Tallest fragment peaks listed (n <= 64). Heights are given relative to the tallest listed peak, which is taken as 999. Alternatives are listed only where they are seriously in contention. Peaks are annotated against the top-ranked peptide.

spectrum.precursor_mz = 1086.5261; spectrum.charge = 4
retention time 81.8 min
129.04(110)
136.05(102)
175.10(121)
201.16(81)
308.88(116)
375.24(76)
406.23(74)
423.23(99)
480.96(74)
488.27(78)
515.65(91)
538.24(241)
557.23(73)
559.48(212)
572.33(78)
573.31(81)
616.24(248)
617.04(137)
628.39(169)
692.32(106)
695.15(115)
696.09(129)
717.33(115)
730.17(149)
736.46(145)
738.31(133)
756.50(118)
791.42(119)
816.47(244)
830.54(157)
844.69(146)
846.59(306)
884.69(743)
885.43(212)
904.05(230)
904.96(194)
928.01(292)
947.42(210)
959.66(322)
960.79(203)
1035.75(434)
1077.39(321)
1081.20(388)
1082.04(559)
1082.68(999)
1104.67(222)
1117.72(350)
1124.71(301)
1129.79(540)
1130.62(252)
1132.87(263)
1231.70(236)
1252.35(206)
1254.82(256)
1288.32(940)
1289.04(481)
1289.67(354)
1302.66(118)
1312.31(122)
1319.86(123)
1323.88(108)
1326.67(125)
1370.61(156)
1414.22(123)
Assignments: [(175.10, "y1 +R"), (375.24, "y3 +LS"), (488.27, "y4 +I"), (308.88, "y5²⁺ +K"), (846.59, "y7 +DD"), (959.66, "y8 +I"), (1117.72, "y10 +SA"), (559.48, "y10²⁺"), (616.24, "y11²⁺ +L"), (730.17, "y13²⁺ +LD"), (884.69, "y16²⁺ +PPD"), (1035.75, "y19²⁺ +GMN"), (1252.35, "y35³⁺"), (717.33, "b6"), (816.47, "b7 +V"), (947.42, "b8 +M"), (1288.32, "b24²⁺"), (572.33, "b5-NH3"), (1132.87, "y21²⁺ or y32³⁺"), (1082.04, "precursor-H2O⁴⁺"), (960.79, "y8 iso1")]
Best candidate: SREESQVMGTGNLQSTMLEGHGMNPPDLDLSAIDDKILSR picked at isotope +1
Probability: 75%

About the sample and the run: This sample is of Mus musculus origin. Experimental condition: strain: TX1072 female embryonic stem cell line or derived clone; material: embryonic stem cell nuclear extract; extract: anti-FLAG immunoprecipitation, on-bead digest. Proteolysis was carried out with trypsin. Precursors were fragmented using HCD; instrument: Orbitrap Fusion. Fragment m/z values are accurate only to about 0.5.